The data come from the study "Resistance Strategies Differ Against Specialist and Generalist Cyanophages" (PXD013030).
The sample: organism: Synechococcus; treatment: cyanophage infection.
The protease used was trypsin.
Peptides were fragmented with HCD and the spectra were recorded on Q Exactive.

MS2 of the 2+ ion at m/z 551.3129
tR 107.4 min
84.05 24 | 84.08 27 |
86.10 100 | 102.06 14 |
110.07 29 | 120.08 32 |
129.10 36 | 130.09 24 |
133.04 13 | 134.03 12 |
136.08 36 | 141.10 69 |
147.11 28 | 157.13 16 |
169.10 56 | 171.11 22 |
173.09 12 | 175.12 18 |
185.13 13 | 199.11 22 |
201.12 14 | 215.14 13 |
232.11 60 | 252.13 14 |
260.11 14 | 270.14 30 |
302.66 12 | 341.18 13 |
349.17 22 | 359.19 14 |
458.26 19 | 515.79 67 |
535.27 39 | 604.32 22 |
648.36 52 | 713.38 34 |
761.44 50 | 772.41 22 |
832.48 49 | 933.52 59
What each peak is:
84.08,imm K-NH3
86.10,imm L/I
129.10,y1-H2O
130.09,y1-NH3
141.10,a2
147.11,y1
157.13,AL-CO internal
169.10,b2
171.11,PT-CO internal
173.09,TA internal
185.13,AL internal
199.11,PT internal
201.12,LS internal
252.13,b3-H2O
270.14,b3
341.18,b4
349.17,y3
458.26,y9-H2O^2
515.79,y10^2
535.27,y5
648.36,y6
761.44,y7
832.48,y8
933.52,y9
Leading candidate: APTALLSVSDK
Est. probability: 99%
Mods: none
Molecular formula: C48H84N12O17
Theoretical neutral mass: 1100.6077 Da
Precursor error: +3.2 ppm
Bond coverage: 8 of 10
Stretches of unproven order: S7-V8, S9-D10